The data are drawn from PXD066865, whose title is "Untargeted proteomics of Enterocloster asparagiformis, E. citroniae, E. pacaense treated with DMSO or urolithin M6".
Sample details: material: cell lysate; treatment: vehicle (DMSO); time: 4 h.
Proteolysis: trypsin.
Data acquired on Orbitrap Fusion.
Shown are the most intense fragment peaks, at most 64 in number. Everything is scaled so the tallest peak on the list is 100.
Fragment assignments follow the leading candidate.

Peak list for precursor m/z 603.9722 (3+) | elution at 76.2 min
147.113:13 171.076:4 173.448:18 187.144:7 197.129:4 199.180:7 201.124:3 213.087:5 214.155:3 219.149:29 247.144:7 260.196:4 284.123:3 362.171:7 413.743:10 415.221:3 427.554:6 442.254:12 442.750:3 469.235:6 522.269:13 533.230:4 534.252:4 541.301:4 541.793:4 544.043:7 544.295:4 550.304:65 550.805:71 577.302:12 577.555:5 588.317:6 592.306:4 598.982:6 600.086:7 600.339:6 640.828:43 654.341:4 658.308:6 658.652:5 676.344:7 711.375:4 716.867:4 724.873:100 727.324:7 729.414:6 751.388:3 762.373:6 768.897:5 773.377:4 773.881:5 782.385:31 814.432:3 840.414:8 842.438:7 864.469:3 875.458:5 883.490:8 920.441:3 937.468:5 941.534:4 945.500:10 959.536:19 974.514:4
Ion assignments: a2 219.149, b2 247.144, int(DPA) 284.123, b3 362.171, y3-NH3 442.254, y7^2 469.235, y4 588.317, y9^2 592.306, y10^2 640.828, y11^2 676.344, y12^2 724.873, y13-H2O^2 773.377, y13-NH3^2 773.881, y13^2 782.385, y6 840.414, y7-NH3 920.441, y7 937.468
Call: FVDPAPFVPHDERQR (99%)
Formula: C82H120N24O23; Calculated mass: 1808.8958 Da; Matched intensity: 40%; Backbone bonds with an ion: 8 of 14; Protein: Glutamine-dependent NAD(+) synthetase (nadE, A0ABV2FXY9); Protein positions: 328-342; Measured neutral mass: 1808.895 Da; Order taken from the database: F1-V2, F7-V8, H10-D11, E12-R15